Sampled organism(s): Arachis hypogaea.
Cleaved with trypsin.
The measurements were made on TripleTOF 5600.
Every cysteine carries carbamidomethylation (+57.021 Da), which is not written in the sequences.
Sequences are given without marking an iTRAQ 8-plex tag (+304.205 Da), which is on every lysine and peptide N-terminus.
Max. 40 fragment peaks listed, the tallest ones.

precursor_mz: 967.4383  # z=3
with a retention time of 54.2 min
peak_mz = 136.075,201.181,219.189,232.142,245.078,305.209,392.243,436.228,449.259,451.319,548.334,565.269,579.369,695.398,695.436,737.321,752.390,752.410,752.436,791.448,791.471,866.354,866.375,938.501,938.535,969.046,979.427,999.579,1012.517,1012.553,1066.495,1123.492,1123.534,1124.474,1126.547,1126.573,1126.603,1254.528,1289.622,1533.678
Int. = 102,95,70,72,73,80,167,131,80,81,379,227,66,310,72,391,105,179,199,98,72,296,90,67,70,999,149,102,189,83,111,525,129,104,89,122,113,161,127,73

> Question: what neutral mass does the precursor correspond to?
A neutral mass of 2899.293 Da follows from (m/z − 1.00728) × 3.

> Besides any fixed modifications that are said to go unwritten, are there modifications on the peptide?
Yes. Reportable: deamidation on N19.

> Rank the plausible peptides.
1. SGVFGPYNYDELMGSLEGN(deam)EGFGR - high, 98%

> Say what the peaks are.
136.075 Y immonium; 232.142 y2+; 245.078 int. DE; 305.209 cleaved tag; 392.243 b1+; 436.228 y4+; 449.259 b2+; 548.334 b3+; 565.269 y5+; 695.398 b4+; 737.321 y7+; 752.436 b5+; 866.354 y8+; 979.427 y9+; 1012.553 b7+; 1066.495 y10+; 1123.492 y11+; 1126.573 b8+; 1254.528 y12+; 1289.622 b9+; 1533.678 b11+

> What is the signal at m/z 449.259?
The annotation at m/z 449.259 is b2+, which stands for the first 2 residues (SG), charge 1+.

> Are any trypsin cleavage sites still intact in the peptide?
No, none.